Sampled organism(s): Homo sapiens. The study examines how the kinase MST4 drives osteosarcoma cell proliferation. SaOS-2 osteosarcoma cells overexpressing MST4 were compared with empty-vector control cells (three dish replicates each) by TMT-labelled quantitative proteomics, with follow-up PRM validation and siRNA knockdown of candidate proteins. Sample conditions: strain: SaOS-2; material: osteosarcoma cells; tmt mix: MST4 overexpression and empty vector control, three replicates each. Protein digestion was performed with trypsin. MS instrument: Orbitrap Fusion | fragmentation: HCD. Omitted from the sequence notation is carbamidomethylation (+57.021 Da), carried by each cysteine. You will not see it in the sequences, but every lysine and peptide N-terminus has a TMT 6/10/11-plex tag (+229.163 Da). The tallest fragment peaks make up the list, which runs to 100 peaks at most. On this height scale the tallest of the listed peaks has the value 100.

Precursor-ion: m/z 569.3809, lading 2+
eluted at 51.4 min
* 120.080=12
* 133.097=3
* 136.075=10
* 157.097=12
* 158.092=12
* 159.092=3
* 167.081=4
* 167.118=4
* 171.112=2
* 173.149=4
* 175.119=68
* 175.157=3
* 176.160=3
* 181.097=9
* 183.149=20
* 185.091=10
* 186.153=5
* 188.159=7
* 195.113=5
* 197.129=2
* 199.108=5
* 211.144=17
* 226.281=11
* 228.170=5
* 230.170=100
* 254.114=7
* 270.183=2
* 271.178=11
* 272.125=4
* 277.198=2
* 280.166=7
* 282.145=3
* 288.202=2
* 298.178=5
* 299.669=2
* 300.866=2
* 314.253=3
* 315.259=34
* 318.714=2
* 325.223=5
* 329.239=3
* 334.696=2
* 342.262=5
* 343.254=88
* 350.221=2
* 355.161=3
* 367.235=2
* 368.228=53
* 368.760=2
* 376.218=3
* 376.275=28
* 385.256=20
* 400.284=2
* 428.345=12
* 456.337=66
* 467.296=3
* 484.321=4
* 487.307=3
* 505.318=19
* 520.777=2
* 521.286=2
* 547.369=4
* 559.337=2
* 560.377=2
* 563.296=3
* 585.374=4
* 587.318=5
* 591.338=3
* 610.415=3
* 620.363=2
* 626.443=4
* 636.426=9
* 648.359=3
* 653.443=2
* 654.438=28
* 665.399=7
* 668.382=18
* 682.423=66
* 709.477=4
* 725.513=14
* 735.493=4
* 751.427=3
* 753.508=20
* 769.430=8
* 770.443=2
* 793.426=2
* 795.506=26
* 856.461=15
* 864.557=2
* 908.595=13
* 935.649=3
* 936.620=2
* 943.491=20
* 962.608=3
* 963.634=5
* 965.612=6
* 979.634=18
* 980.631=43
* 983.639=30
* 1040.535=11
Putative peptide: LIPTVPLR
Confidence: 0.99
Mods: only the fixed ones
Theoretical neutral mass: 1136.7484 Da
Precursor mass error: -1.0 ppm
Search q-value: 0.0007
Protein's organism: Homo sapiens
Residues whose order the peaks leave open: none
Peak annotations:
175.119 y1
288.202 y2
385.256 y3
484.321 y4
585.374 y5
682.423 y6
795.506 y7
343.254 b1
456.337 b2
654.438 b4
753.508 b5
963.634 b7
158.092 y1-17
271.178 y2-17
368.228 y3-17
467.296 y4-17
665.399 y6-17
636.426 b4-18
735.493 b5-18
315.259 a1
428.345 a2
626.443 a4
725.513 a5
935.649 a7
560.377 parent-18^2
171.112 int(PT-28)
181.097 int(PT-18)
183.149 int(IP-28)
197.129 int(VP)
199.108 int(PT)
211.144 int(IP)
280.166 int(PTV-18)
298.178 int(PTV)
230.170 tag ion